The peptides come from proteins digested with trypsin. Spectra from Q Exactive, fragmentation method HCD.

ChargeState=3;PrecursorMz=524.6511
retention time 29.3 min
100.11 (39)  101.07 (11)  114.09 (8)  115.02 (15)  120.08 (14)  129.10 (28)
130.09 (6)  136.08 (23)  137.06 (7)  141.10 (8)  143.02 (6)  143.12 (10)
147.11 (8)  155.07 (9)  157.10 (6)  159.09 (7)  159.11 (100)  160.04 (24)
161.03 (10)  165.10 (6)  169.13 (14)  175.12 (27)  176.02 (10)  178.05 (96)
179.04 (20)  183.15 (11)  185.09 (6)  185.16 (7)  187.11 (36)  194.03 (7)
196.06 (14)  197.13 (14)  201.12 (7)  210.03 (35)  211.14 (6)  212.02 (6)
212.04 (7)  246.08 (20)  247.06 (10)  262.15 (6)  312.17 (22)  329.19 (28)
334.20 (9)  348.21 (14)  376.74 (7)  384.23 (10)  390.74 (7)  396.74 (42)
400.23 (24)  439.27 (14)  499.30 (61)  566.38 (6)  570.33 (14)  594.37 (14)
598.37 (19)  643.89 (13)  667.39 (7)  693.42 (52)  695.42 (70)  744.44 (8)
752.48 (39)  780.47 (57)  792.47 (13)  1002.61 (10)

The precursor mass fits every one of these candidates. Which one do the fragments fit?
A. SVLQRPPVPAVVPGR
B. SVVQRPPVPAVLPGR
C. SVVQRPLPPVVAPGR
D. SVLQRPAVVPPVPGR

Best fit: C

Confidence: 99%
Fragment matches: [(101.07, "immonium Q"), (159.11, "a2"), (165.10, "y3++"), (169.13, "PV-CO internal"), (175.12, "y1"), (183.15, "PL-CO internal"), (187.11, "b2"), (197.13, "PV internal"), (211.14, "PL internal"), (312.17, "y3-NH3"), (329.19, "y3"), (334.20, "b6++"), (348.21, "y7++"), (384.23, "VQR internal"), (390.74, "b7++"), (396.74, "y8++"), (400.23, "y4"), (439.27, "b8++"), (499.30, "y5"), (570.33, "b5"), (598.37, "y6"), (643.89, "y12++"), (667.39, "b6"), (693.42, "y13++"), (695.42, "y7"), (752.48, "a7"), (780.47, "b7"), (792.47, "y8"), (1002.61, "y10")]